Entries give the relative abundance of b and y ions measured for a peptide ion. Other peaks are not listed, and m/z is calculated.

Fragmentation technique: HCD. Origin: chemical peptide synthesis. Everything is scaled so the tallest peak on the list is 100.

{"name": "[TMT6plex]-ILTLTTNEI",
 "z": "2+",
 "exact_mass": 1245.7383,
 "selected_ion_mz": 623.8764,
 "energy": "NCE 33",
 "x": [1115.65,986.61,872.57,771.52,670.47,557.39,476.24,456.34,375.19,343.25,261.14,132.10],
 "rel_int": [9.0,18.0,25.0,81.0,100.0,81.0,1.0,33.0,6.0,23.0,7.0,10.0],
 "ann": ["b8","b7","b6","b5","b4","b3","y4","b2","y3","b1","y2","y1"]}

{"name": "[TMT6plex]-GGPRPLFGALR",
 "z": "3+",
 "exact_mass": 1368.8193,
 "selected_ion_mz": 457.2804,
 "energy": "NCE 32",
 "x": [1083.64,1082.63,1011.59,773.47,676.41,598.36,597.37,563.33,542.32,541.82,513.81,506.30,477.79,416.26,404.26,387.24,344.21,299.19,288.20,287.19,282.17,175.12],
 "rel_int": [4.0,10.0,6.0,100.0,22.0,44.0,2.0,60.0,45.0,83.0,4.0,30.0,3.0,29.0,3.0,7.0,39.0,57.0,2.0,6.0,2.0,47.0],
 "ann": ["y10","b9","b8","y7","y6","b10^2","b4","y5","y10^2","b9^2","y9^2","b8^2","b7^2","y4","b6^2","y7^2","b2","b4^2","y2","b1","y5^2","y1"]}

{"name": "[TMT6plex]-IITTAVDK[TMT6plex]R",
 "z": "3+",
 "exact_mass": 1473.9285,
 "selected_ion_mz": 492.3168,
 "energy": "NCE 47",
 "x": [729.47,658.43,557.39,532.38,456.34,343.25,266.69,175.12],
 "rel_int": [11.1,16.7,16.7,22.2,27.8,50.0,66.7,100.0],
 "ann": ["b5","b4","b3","y2","b2","b1","y2^2","y1"]}